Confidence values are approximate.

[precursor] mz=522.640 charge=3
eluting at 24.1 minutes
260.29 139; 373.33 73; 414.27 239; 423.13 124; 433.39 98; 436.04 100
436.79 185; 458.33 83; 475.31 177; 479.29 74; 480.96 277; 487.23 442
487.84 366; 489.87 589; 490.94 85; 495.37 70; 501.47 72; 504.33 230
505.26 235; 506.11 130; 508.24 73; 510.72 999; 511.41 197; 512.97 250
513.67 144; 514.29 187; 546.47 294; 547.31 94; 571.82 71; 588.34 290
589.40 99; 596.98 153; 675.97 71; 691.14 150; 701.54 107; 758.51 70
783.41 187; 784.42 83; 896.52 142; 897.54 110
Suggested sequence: KHGAPSVSTILTNIK
ID confidence: high, 90%
Formula: C69H120N20O21 | Theoretical neutral mass: 1564.8937 Da | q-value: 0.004 | Observed mass: 1564.898 Da | Stretches of unproven order: K1-T9, I14-K15
Peak annotations: 489.87 b10^2 | 546.47 b11^2 | 588.34 y5 | 480.96 b10-18^2 | 475.31 y4 | 596.98 b12^2 | 260.29 y2 | 701.54 y6 | 589.40 y5 M+1 | 433.39 b9^2 | 458.33 y4-17

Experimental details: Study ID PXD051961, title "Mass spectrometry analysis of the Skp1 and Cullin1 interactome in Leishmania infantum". The biological source of the sample is Leishmania infantum. Sample conditions: material: promastigote cells; genotype: 3xmyc-mCherry::SKP1 tagged; treatment: anti-myc pull-down, bait SKP1; extract: anti-myc immunoprecipitate, on-bead tryptic digest. Protease for the digest: trypsin. Note that the data were acquired on LTQ Orbitrap Velos with CID fragmentation. Low-resolution MS/MS; allow 0.5 m/z on fragment masses.